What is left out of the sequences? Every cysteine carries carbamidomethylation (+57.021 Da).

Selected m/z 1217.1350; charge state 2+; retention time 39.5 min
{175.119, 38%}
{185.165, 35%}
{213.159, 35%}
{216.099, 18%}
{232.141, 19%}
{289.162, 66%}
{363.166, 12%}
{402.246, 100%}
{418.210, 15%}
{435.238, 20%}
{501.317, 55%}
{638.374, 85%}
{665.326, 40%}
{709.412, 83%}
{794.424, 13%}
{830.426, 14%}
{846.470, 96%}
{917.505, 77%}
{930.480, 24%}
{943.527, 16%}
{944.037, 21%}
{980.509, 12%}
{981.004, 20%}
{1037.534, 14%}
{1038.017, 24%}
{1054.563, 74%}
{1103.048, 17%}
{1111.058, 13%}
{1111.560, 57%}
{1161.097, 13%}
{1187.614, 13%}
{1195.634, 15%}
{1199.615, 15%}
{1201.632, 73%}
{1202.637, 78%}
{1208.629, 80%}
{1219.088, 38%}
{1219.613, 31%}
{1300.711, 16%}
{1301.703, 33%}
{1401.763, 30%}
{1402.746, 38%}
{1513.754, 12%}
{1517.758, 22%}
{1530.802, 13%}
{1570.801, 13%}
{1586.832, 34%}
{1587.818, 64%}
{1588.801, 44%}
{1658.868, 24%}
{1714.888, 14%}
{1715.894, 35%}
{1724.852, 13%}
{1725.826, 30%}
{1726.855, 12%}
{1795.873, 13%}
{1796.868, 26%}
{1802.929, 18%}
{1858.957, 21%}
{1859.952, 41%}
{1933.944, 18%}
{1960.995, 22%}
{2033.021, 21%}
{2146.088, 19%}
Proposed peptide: IVFNTGSGAGQTVFHAHAHVLGGR
Reliability: near certain, 99%
Other contenders: nothing close
Modified residues: none; Elemental formula: C108H165N35O30; Mass error: +3.8 ppm; Bond coverage: 19 of 23; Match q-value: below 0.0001; Order taken from the database: I1-V2, G6-S7, G8-A9, G10-Q11
Marked peaks:
- y1, 175.119
- a2, 185.165
- b2, 213.159
- internal NT, 216.099
- y2, 232.141
- y3, 289.162
- internal FNT, 363.166
- y4, 402.246
- y5, 501.317
- y6, 638.374
- y7, 709.412
- y8, 846.470
- y9, 917.505
- y20(2+), 980.509
- y20(2+) 13C, 981.004
- y21(2+), 1037.534
- y10, 1054.563
- y22(2+), 1111.058
- y11, 1201.632
- y11 13C, 1202.637
- parent-NH3(2+), 1208.629
- y12, 1300.711
- y13, 1401.763
- y15, 1586.832
- b16, 1587.818
- y17, 1714.888
- b17, 1724.852
- b18, 1795.873
- b18 13C, 1796.868
- y19, 1858.957
- y19 13C, 1859.952

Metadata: The sample was prepared from Streptomyces peucetius subsp. caesius. The protease here was trypsin. Spectra were recorded on Q Exactive HF using HCD fragmentation.